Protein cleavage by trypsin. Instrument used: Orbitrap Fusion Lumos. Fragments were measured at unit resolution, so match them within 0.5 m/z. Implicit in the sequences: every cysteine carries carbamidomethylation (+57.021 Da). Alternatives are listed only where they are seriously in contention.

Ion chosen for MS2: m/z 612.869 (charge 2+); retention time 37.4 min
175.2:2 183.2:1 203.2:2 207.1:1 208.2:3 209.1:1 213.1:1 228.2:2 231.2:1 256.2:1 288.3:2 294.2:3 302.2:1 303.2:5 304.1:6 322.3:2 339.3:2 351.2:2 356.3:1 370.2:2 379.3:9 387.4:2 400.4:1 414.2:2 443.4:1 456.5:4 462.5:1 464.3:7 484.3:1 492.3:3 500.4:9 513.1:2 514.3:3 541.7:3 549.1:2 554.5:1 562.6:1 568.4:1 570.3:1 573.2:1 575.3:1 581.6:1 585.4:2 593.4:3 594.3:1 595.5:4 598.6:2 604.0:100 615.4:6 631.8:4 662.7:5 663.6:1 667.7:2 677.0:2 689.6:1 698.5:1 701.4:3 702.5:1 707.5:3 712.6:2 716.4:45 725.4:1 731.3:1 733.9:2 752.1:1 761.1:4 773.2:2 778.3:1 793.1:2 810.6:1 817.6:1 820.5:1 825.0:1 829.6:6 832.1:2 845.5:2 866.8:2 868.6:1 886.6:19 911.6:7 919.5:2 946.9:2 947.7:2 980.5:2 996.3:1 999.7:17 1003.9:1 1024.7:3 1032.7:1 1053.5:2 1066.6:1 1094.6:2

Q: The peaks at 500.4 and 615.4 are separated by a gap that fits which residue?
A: The peaks are 115.0 apart, matching aspartate (D) with residue mass 115.0.

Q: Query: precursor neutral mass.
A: Neutral mass = 2 × (m/z − 1.00728) = 1223.723 Da.

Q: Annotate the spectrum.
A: 387.4: y3 +VLR; 500.4: y4 +L; 615.4: y5 +D; 716.4: y6 +T; 829.6: y7 +I; 886.6: y8 +G; 999.7: y9 +L; 208.2: b2-H2O; 379.3: b4-NH3; 492.3: b5-NH3; 593.4: b6-NH3; 707.5: b7-H2O; 919.5: b9-H2O; 604.0: parent-H2O^2+; 594.3: b6-NH3 isotope

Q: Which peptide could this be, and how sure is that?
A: QPLGITDLVLR [99%]

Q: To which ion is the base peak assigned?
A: m/z 604.0 is identified as parent-H2O^2+, representing the whole peptide after loss of water.

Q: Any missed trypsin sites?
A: Zero.

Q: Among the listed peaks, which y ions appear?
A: y3, y4, y5, y6, y7, y8 and y9.